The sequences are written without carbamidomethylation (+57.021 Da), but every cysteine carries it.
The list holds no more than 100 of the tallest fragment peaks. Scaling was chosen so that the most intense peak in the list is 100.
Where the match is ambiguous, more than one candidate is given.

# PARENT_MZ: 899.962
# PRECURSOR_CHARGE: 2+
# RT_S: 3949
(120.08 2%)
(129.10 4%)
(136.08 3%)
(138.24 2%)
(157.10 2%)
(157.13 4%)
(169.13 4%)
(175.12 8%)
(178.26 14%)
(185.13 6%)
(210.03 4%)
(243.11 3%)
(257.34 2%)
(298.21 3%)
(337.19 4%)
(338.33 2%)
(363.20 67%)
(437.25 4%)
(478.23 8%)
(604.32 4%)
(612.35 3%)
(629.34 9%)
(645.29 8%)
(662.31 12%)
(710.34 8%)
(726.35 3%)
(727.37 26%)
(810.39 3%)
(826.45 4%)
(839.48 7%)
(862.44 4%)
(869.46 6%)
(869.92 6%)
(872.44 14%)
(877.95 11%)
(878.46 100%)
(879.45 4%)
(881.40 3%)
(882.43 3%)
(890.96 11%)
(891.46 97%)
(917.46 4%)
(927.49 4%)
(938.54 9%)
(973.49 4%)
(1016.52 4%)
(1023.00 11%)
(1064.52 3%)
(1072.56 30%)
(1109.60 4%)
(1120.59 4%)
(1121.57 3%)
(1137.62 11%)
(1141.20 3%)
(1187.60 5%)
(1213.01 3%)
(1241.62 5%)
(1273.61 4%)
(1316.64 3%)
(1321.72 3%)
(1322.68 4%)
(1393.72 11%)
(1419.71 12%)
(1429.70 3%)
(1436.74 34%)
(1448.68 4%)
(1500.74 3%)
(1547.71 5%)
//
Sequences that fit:
1. (+43.01)-IGRIEDVTPIPSDSTR (prob. 0.80)
Fragment annotation:
y1 175.12
y3 363.20
y4 478.23
y6 662.31
y8 872.44
y9 973.49
y10 1072.56
y11 1187.60
y12 1316.64
y13 1429.70
b1 157.10
b5 612.35
b6 727.37
b7 826.45
b8 927.49
b10 1137.62
b12 1321.72
b13 1436.74
y6-NH3 645.29
b6-NH3 710.34
b10-NH3 1120.59
b13-NH3 1419.71
a1 129.10
precursor-H2O^2+ 890.96
precursor-NH3^2+ 891.46

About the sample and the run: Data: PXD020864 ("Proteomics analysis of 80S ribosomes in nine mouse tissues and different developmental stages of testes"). The sample was taken from Mus musculus. Sample conditions: material: kidney; time: adult; extract: 80S ribosome (monosome) proteins. The digestion used trypsin. Instrument used: Orbitrap Fusion Lumos. Fragmentation used: HCD.